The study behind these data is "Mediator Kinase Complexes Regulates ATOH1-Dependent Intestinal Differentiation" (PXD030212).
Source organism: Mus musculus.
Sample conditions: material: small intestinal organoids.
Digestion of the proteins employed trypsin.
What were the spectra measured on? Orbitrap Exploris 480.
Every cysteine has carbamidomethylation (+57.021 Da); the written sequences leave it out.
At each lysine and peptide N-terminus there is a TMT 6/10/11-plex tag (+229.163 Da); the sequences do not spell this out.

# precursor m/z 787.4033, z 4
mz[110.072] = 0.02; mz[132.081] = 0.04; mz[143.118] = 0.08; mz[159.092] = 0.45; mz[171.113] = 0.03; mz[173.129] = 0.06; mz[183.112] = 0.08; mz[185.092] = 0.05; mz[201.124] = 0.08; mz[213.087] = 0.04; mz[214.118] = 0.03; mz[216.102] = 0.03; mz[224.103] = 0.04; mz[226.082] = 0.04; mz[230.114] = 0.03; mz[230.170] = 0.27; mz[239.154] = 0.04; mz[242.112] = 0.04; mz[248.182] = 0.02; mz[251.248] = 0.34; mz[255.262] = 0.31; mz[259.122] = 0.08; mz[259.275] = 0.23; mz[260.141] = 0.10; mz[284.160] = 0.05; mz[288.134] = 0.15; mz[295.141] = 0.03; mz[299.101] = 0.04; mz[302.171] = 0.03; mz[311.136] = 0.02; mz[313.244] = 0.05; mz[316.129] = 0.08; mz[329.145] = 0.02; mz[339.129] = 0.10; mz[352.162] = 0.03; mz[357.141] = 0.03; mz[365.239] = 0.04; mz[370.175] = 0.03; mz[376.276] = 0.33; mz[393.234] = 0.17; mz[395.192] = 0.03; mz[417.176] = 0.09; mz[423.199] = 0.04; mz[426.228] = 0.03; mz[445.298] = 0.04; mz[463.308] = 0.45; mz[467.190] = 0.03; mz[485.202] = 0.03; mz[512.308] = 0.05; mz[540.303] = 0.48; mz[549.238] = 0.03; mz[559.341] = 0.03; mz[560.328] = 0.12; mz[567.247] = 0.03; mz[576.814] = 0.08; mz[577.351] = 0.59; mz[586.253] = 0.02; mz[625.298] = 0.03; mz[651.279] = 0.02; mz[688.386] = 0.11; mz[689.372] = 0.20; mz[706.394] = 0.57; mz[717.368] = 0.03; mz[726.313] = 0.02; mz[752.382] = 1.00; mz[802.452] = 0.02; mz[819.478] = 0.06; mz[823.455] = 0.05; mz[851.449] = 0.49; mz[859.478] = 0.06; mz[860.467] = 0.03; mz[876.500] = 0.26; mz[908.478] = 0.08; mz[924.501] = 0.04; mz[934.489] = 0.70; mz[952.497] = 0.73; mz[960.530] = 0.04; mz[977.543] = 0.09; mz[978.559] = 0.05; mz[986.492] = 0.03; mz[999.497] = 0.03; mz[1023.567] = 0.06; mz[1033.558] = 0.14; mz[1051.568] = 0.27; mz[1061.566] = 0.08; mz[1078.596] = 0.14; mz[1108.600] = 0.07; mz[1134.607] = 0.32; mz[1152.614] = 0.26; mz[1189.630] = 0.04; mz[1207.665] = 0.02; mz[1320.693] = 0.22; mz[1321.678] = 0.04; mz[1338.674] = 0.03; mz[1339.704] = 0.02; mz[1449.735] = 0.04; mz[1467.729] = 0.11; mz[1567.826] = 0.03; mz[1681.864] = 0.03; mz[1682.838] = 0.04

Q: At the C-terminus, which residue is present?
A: K = lysine.

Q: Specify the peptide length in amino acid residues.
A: Its length is 24 residues.

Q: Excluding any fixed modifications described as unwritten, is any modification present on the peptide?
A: The answer is no.

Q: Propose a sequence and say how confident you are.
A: YFPDVTVTWEVDGTTQTTGIENSK [almost certain]

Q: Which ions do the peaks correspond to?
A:
752.382 → b4
952.497 → b6
934.489 → b6-H2O
577.351 → y3
706.394 → y4
851.449 → b5
540.303 → b2
159.092 → imm W
463.308 → y2
376.276 → y1
1134.607 → b8-H2O
1051.568 → b7
230.170 → whole tag
1152.614 → b8
876.500 → y6
1320.693 → b9-H2O
689.372 → y4-NH3
393.234 → b1
288.134 → internal TW
1033.558 → b7-H2O
1078.596 → y8
560.328 → y3-NH3
1467.729 → b10
688.386 → y4-H2O
260.141 → internal TW-CO
417.176 → internal TWE
977.543 → y7
143.118 → internal GI-CO
316.129 → internal WE
201.124 → internal VT
183.112 → internal VT-H2O
1061.566 → y8-NH3
173.129 → internal VT-CO
1023.567 → a7
859.478 → y6-NH3
819.478 → y5
284.160 → internal TVT-H2O
512.308 → a2
185.092 → internal PD-CO
823.455 → a5
1449.735 → b10-H2O
213.087 → internal PD
365.239 → a1
1189.630 → y9-NH3
924.501 → a6
445.298 → y2-H2O
230.114 → internal TQ
559.341 → y3-H2O
302.171 → internal TVT
171.113 → internal GI
802.452 → y5-NH3

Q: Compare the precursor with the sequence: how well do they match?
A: The theoretical value, m/z 787.4038, yields a relative error of -0.6 ppm.